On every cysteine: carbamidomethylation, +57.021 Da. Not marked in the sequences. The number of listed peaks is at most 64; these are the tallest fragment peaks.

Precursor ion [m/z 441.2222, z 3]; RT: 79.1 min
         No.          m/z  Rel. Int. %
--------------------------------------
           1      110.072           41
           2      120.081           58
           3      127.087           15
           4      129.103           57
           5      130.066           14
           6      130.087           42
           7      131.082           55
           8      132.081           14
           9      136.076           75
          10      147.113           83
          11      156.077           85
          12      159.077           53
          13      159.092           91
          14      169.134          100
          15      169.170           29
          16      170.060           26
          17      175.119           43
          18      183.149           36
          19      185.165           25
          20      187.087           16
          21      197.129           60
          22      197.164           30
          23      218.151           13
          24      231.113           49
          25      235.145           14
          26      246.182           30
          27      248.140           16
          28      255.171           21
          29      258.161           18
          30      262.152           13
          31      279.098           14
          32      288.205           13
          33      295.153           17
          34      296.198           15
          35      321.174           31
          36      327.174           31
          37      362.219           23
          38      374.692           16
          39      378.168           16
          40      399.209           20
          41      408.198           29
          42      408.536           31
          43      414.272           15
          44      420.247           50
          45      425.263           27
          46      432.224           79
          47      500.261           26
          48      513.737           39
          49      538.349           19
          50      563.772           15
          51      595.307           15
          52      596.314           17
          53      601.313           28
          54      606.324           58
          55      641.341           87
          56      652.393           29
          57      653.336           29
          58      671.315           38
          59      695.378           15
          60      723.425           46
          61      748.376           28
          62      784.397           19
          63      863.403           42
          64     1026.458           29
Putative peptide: VPVYDFTTHSR (very high, 99%)
Elemental formula: C60H88N16O18 | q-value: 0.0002 | Order not fixed by the main ion series: none
Assignments:
m/z 110.072: Imm-H
m/z 120.081: Imm-F
m/z 136.076: Imm-Y
m/z 169.134: a2
m/z 175.119: y1
m/z 197.129: b2
m/z 262.152: y2
m/z 296.198: b3
m/z 374.692: y6²⁺
m/z 378.168: internal VYD
m/z 399.209: y3
m/z 408.198: y10³⁺
m/z 408.536: y10³⁺ iso1
m/z 500.261: y4
m/z 513.737: y8²⁺
m/z 601.313: y5
m/z 748.376: y6
m/z 863.403: y7
m/z 1026.458: y8

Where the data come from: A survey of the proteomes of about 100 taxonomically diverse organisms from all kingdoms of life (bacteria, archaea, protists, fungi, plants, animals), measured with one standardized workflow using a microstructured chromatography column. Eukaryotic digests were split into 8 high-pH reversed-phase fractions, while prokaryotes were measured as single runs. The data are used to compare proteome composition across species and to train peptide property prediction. Sample details: organism: Gallus gallus; fraction: high-pH fraction 7. The proteins underwent trypsin digestion. Mass spectrometer: Q Exactive. Fragmentation method: HCD.